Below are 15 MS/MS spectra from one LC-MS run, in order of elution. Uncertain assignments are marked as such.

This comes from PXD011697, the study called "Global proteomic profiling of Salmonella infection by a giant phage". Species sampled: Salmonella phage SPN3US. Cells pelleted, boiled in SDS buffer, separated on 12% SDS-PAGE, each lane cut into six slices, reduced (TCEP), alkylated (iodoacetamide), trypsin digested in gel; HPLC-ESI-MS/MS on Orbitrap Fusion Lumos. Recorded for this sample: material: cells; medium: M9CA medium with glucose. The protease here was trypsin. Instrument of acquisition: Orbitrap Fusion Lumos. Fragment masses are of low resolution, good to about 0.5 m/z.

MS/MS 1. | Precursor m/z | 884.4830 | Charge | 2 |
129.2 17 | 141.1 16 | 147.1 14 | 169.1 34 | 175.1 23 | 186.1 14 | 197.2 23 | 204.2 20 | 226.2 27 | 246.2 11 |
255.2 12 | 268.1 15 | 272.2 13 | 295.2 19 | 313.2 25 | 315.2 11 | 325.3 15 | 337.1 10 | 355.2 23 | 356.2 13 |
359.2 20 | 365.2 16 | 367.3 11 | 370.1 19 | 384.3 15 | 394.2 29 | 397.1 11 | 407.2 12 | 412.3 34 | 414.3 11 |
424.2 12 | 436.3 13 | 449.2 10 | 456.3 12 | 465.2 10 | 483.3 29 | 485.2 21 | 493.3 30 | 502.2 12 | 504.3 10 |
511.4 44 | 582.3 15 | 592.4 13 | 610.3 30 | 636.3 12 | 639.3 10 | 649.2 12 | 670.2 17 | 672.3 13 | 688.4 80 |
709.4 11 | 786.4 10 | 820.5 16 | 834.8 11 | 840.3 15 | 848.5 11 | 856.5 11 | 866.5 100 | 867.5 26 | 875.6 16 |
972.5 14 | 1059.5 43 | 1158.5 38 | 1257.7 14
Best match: VPAGSVVVSGNLPSK(cam)DGK (fair, 70%)
Precursor neutral mass: 1766.951 Da
Fragment assignments:
y1-H2O: 129.2
y1: 147.1
a2: 169.1
y2-H2O: 186.1
b2: 197.2
y2: 204.2
b3: 268.1
b4: 325.3
a5: 384.3
b5-H2O: 394.2
b5: 412.3
a6: 483.3
b6-H2O: 493.3
y4: 504.3
b6: 511.4
a7: 582.3
b7-H2O: 592.4
b7: 610.3
y6: 688.4
b8: 709.4
y16^2: 786.4
prec-H2O^2: 875.6
y9: 972.5
y10: 1059.5
y11: 1158.5
y12: 1257.7

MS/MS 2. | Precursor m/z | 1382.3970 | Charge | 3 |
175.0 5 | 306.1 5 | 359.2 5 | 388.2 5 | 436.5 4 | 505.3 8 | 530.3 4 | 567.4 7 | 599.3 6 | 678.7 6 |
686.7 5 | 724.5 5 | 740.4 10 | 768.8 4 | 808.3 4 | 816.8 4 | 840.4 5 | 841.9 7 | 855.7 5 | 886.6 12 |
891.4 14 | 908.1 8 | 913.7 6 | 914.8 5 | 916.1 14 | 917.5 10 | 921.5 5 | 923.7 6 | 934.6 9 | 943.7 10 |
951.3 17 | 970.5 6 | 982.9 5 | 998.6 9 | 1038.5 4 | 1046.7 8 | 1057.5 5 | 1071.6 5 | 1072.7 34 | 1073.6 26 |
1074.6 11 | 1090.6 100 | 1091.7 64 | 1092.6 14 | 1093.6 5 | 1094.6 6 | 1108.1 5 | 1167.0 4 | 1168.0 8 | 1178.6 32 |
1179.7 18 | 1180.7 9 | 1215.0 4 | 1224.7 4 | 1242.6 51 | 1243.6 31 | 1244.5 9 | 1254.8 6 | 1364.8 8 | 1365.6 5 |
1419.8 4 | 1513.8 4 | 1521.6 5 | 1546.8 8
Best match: unknown
Precursor neutral mass: 4144.169 Da

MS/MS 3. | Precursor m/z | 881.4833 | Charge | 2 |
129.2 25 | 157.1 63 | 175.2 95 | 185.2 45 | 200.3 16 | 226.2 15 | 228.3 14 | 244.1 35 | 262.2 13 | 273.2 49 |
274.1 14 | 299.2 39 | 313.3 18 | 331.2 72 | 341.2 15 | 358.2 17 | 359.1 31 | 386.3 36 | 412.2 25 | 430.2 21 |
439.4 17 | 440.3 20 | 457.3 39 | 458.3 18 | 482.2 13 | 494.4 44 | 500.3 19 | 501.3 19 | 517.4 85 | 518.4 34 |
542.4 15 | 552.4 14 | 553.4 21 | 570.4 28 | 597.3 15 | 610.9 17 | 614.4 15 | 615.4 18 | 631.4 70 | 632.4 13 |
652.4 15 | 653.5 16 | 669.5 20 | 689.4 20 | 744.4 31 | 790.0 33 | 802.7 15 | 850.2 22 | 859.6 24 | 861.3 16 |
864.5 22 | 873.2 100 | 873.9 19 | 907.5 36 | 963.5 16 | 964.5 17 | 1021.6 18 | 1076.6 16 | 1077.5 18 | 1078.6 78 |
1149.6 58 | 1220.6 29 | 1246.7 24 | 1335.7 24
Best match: SANIALVLYK(cam)DGERR (fair, 75%)
Precursor neutral mass: 1760.952 Da
Fragment assignments:
y1-H2O: 157.1
y1: 175.2
b3: 273.2
y2-H2O: 313.3
y2: 331.2
a4: 358.2
b4: 386.3
b5-H2O: 439.4
b5-NH3: 440.3
b5: 457.3
y4-NH3: 500.3
y4: 517.4
y4 M+1: 518.4
a6: 542.4
b6-H2O: 552.4
b6-NH3: 553.4
b6: 570.4
y5-H2O: 614.4
y5-NH3: 615.4
y5: 632.4
b7-NH3: 652.4
y10^2: 653.5
b7: 669.5
y13^2: 802.7
y7-NH3: 963.5
y8-NH3: 1076.6

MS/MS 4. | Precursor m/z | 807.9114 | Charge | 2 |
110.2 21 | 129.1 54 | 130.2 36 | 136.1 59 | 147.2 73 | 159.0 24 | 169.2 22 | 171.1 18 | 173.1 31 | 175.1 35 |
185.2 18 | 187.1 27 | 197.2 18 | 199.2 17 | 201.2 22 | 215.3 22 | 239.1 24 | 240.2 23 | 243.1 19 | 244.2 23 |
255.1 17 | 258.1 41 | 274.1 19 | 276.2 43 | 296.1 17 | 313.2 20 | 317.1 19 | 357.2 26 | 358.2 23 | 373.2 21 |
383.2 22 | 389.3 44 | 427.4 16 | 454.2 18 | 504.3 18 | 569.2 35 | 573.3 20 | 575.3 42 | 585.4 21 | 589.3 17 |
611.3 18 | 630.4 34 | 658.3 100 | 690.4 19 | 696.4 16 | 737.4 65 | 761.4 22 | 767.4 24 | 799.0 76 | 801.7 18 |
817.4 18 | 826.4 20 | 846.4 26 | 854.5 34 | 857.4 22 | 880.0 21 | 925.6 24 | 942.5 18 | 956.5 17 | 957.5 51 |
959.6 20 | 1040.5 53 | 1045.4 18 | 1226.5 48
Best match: (+26)-DRFNVPVADADLEK (tentative, 55%)
Precursor neutral mass: 1613.808 Da
Fragment assignments:
y1-H2O: 129.1
y1: 147.2
y2-H2O: 258.1
y2: 276.2
y3: 389.3
y4: 504.3
y5: 575.3
a5: 630.4
b5: 658.3
y6: 690.4
y13^2 or b6-H2O: 737.4
y7: 761.4
prec-H2O^2: 799.0
b7: 854.5
b8: 925.6
y9: 957.5
b9: 1040.5
b11: 1226.5

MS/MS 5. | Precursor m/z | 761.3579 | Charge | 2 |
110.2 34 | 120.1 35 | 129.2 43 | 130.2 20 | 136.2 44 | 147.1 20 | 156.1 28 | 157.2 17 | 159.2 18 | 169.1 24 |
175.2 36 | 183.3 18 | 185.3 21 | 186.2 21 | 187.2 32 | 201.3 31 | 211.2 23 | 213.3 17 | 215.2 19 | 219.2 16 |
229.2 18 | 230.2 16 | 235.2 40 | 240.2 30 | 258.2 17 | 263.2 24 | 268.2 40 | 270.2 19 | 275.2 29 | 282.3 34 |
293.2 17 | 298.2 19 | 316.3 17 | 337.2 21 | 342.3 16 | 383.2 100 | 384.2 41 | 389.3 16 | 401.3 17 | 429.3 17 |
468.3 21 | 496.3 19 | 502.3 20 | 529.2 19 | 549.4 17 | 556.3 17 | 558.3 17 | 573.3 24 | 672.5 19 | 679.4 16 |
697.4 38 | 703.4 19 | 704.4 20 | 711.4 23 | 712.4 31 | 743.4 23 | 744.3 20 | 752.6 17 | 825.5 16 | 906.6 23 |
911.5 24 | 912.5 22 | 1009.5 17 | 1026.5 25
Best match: LDNDDMIAQLESR as its M+2 isotope (speculative, 30%) or PAEMDVM(ox)RDALEK as its M+1 isotope (speculative, 5%)
Another sequence also explains some of the peaks.
Precursor neutral mass: 1520.701 Da (M+2 peak)
Fragment assignments (first sequence):
y1: 175.2
a2: 201.3
b2-H2O: 211.2
b2: 229.2
b5-NH3: 556.3
b5: 573.3
y6: 703.4

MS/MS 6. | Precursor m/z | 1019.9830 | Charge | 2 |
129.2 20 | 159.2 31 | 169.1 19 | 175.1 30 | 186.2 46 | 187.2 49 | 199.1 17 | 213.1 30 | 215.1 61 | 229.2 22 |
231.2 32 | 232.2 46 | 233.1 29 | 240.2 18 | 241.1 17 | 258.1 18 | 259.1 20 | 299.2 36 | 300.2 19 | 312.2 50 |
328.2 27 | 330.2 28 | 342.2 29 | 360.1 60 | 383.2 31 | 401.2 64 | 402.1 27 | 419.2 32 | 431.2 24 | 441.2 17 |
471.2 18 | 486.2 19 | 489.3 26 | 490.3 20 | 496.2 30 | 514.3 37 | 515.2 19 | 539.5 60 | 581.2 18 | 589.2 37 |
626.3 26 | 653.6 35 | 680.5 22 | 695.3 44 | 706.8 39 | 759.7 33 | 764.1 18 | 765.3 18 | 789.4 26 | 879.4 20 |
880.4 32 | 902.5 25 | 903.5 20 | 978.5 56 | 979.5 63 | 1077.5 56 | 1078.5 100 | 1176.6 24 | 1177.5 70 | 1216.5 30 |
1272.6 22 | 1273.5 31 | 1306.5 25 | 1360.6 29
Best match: NAIVDHN(deam)DVVVETEEAANV (fair, 70%) or N(deam)AIVDHNDVVVETEEAANV (speculative, 15%)
The peaks do not settle the modification site.
Precursor neutral mass: 2037.951 Da
Fragment assignments (first sequence):
b2-NH3: 169.1
b2: 186.2
y2: 232.2
b3: 299.2
y5-NH3: 486.2
b5-NH3: 496.2
y14^2: 764.1
b7: 765.3
b8: 880.4
b9: 979.5
b10: 1078.5
b11: 1177.5
b12: 1306.5

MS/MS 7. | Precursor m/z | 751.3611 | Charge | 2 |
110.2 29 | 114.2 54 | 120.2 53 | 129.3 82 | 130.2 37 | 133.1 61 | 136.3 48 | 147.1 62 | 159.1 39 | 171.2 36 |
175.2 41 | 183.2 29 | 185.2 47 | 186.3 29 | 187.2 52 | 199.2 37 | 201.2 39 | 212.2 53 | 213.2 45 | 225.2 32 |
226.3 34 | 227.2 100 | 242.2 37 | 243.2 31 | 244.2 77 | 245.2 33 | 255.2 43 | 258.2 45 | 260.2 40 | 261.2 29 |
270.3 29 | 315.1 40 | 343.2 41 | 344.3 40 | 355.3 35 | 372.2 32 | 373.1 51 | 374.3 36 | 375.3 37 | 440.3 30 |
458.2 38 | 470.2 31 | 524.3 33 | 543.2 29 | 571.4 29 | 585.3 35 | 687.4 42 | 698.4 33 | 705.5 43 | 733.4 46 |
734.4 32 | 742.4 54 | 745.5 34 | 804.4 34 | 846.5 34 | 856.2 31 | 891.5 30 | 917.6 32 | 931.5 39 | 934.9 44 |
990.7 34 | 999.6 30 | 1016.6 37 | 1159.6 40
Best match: DAGVDIDAGN(deam)ALVDR (good, 90%)
Intensity explained: 20%; Bonds covered: 7 of 14; Precursor neutral mass: 1500.708 Da
Fragment assignments:
a2: 159.1
y1: 175.2
b2: 187.2
b3: 244.2
b4: 343.2
b5: 458.2
a6: 543.2
b6: 571.4
prec-H2O^2: 742.4
y7: 745.5
y9: 931.5
y11: 1159.6

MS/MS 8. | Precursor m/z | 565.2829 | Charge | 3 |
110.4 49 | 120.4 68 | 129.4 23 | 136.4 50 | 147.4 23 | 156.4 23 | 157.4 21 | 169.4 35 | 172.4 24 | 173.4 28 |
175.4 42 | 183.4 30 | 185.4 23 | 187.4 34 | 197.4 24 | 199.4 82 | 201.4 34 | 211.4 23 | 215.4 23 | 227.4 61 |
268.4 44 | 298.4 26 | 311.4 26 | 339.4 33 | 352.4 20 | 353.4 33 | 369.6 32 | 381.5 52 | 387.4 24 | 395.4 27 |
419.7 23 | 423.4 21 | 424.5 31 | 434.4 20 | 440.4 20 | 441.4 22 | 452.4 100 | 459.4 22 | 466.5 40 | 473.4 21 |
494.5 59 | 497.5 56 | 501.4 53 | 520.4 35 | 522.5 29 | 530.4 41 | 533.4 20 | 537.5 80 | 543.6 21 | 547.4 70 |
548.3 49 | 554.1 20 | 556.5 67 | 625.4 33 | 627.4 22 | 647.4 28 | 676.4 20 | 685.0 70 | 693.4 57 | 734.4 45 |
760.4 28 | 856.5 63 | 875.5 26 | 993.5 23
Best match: (+26)-EAVDFLHYYAGQVR (good, 85%)
Intensity explained: 23%; Bonds covered: 10 of 13; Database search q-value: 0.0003; Precursor neutral mass: 1692.827 Da
Fragment assignments:
y9^3: 369.6
b4 or y4-H2O: 441.4
y4: 459.4
y8^2: 497.5
b8^2: 501.4
y5: 530.4
y9^2: 554.1
y10^2: 627.4
y11^2: 685.0
y6: 693.4
y12^2: 734.4
b13^2: 760.4
y7: 856.5
y8: 993.5

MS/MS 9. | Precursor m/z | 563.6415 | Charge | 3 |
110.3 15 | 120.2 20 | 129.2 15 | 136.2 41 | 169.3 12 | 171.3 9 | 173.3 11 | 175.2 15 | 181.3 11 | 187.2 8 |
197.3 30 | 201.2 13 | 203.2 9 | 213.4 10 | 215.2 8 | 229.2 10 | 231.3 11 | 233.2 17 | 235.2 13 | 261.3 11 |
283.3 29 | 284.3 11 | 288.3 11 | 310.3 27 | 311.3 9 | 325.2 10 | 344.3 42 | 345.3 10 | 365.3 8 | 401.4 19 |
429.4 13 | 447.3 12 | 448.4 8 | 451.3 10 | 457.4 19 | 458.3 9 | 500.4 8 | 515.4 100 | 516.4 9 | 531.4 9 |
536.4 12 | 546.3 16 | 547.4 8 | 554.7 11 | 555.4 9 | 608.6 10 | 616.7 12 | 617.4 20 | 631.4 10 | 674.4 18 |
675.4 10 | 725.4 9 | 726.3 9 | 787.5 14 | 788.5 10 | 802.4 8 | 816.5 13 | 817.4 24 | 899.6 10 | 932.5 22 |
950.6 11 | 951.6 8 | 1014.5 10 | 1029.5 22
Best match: GTLADISDKVRDAGIR as its M+2 isotope (tentative, 55%)
Precursor neutral mass: 1687.903 Da (M+2 peak)
Fragment assignments:
y3^2: 173.3
y1: 175.2
y2: 288.3
b4-H2O: 325.2
y6^2 or y9^3: 344.3
b9^2: 451.3
y9^2: 515.4
y5: 531.4
y9: 1029.5

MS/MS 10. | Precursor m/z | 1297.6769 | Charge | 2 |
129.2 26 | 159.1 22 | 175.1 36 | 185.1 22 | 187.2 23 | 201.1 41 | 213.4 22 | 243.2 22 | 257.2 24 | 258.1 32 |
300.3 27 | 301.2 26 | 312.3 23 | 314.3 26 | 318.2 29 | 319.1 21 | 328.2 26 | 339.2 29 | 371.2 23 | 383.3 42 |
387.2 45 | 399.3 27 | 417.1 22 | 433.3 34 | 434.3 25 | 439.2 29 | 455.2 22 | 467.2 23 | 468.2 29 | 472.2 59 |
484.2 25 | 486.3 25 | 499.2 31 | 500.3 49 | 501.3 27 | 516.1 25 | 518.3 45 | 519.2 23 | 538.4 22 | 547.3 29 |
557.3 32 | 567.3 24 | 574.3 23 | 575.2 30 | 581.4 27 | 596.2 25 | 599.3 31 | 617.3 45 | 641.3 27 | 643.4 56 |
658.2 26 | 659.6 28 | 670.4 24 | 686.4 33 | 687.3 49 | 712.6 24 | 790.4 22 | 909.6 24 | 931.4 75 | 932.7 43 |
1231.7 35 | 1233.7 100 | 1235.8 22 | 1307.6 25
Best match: VLTSDTLQAELAEQYPFLNANKK as its M+1 isotope (good, 90%)
Intensity explained: 21%; Bonds covered: 7 of 22; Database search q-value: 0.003; Precursor neutral mass: 2593.339 Da (M+1 peak)
Fragment assignments:
a2: 185.1
b2: 213.4
y2-H2O: 257.2
b3: 314.3
y3-H2O: 371.2
b4-H2O: 383.3
b5: 516.1
y5: 574.3
b6-H2O: 599.3
b6: 617.3
y6-NH3: 670.4
y6: 687.3
y8: 931.4

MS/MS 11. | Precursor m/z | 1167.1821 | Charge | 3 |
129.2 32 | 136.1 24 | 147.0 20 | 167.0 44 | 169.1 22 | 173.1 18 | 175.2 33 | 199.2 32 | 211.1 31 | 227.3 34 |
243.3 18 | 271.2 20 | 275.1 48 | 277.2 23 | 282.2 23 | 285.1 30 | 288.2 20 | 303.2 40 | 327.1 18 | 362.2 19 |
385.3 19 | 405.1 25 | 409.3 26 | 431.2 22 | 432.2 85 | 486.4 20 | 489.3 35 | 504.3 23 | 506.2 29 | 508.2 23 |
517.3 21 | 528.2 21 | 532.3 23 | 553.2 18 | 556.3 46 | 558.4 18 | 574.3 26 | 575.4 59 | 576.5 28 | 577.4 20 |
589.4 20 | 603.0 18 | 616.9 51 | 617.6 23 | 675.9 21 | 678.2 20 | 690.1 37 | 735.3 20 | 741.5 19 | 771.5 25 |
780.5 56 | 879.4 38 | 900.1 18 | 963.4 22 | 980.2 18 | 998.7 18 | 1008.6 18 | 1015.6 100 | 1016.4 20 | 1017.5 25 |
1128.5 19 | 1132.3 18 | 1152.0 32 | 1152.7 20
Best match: (ac)-MEEGQYVVVDNDENEFM(ox)LFHPEVDASEIR (tentative, 40%)
Precursor neutral mass: 3498.524 Da
Fragment assignments:
imm(Y): 136.1
y1: 175.2
y2-NH3: 271.2
a2: 275.1
b2-H2O: 285.1
y2 or y5^2: 288.2
b2: 303.2
b3: 432.2
y4-H2O: 486.4
b4: 489.3
y4: 504.3
y5: 575.4
y5 M+1: 576.5
y7-H2O: 771.5
b6 or y13^2: 780.5
b7: 879.4
y9: 1015.6
y9 M+1: 1016.4
y10: 1152.7

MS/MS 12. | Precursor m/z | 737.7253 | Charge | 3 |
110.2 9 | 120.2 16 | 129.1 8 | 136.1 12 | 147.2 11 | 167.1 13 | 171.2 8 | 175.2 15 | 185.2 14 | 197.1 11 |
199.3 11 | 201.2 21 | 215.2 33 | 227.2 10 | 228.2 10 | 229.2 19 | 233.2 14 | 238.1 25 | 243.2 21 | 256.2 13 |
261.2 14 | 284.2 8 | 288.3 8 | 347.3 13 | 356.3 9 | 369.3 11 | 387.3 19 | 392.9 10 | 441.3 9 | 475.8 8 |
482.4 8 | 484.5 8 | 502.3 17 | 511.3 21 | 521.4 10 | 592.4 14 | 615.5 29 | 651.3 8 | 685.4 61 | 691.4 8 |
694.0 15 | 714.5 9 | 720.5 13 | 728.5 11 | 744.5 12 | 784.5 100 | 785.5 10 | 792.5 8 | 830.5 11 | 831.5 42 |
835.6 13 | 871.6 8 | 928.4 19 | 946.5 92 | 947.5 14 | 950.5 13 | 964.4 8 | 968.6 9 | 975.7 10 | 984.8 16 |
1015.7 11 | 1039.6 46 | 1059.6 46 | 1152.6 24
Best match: ELLN(deam)AGLLHEDVNTVAGFGLK (tentative, 45%) or ELLNAGLLHEDVN(deam)TVAGFGLK (tentative, 45%)
The peaks do not settle the modification site.
Precursor neutral mass: 2210.154 Da
Fragment assignments (first sequence):
imm(H): 110.2
imm(F): 120.2
y1-H2O: 129.1
y1: 147.2
a2: 215.2
b2 or y2-NH3: 243.2
y5^2: 261.2
b3: 356.3
y5: 521.4
y6: 592.4
y7: 691.4
y13^2: 694.0
y8: 792.5
y16^2: 835.6
y18^2: 928.4

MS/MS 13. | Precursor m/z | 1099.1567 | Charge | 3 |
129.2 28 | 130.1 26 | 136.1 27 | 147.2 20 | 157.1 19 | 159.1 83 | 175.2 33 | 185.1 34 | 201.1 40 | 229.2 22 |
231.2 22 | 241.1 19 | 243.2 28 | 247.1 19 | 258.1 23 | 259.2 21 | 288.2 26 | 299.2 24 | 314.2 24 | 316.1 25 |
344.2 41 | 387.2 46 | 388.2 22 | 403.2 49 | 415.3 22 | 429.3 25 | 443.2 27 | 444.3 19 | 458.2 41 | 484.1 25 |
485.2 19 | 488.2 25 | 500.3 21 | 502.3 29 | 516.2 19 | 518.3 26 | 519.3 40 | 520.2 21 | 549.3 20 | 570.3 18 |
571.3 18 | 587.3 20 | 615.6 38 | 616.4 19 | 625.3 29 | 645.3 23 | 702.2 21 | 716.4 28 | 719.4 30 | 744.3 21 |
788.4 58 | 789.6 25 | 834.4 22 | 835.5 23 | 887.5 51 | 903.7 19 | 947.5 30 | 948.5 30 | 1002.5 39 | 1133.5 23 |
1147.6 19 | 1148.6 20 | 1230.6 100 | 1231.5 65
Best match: EEPSFADLYHTTETGAWEPMDVYSTVYR as its M+1 isotope (good, 90%)
Intensity explained: 33%; Bonds covered: 8 of 27; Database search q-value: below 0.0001; Precursor neutral mass: 3294.448 Da (M+1 peak)
Fragment assignments:
imm(Y): 136.1
y1-H2O: 157.1
imm(W): 159.1
y1: 175.2
a2: 231.2
b2-H2O: 241.1
b4: 443.2
y5: 625.3
y6: 788.4
y6 M+1: 789.6
y7: 887.5
y8: 1002.5
y9: 1133.5
y10: 1230.6
y10 M+1: 1231.5

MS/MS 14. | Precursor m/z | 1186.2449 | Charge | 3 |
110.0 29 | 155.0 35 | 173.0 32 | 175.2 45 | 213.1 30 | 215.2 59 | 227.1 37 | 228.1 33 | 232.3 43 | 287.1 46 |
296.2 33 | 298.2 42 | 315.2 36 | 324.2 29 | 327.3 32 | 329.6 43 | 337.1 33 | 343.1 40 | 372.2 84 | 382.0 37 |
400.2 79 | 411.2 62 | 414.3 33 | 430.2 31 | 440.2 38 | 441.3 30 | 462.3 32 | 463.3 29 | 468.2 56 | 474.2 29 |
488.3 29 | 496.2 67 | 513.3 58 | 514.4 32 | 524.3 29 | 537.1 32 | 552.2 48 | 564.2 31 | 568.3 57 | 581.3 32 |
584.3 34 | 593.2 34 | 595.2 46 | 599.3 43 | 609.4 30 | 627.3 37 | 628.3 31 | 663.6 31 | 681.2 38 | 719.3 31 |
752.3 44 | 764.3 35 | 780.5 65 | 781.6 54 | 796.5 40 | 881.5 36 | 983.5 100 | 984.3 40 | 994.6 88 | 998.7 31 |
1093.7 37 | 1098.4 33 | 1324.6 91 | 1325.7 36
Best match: GDNLIVLTPSDHMLVPDFPGLPEDGC(cam)TITFER as its M+1 isotope (good, 90%)
Intensity explained: 26%; Bonds covered: 9 of 31; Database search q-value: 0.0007; Precursor neutral mass: 3555.713 Da (M+1 peak)
Fragment assignments:
imm(H): 110.0
b2-H2O: 155.0
b2: 173.0
y1: 175.2
b3: 287.1
y5-H2O^2: 324.2
b4: 400.2
b5: 513.3
y4: 552.2
y8: 983.5
y8 M+1: 984.3
y9: 1098.4
y11: 1324.6
y11 M+1: 1325.7

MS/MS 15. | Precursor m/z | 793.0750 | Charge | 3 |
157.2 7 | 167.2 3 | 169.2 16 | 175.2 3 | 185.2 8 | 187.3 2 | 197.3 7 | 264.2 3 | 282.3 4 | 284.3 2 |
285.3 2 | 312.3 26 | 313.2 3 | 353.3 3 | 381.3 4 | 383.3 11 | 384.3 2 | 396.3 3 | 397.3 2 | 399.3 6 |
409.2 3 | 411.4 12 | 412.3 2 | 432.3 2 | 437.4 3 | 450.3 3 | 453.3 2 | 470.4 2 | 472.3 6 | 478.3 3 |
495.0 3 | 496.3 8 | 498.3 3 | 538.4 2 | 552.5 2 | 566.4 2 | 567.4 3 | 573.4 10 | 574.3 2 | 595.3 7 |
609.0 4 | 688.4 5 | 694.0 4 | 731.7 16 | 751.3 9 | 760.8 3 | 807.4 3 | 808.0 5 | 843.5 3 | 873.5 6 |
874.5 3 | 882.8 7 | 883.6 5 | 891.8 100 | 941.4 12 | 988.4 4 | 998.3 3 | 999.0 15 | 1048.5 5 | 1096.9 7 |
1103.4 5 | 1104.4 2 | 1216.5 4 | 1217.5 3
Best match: M(diox)LEDQNLISAHGKTIVVYGTR (speculative, 35%)
Precursor neutral mass: 2376.203 Da
Fragment assignments:
y1-H2O: 157.2
y1: 175.2
y11^3: 411.4
y4-H2O: 478.3
y4: 496.3
y5: 595.3
y14^2: 751.3
y7: 807.4
y15^2: 808.0
b16^2: 891.8
b17^2: 941.4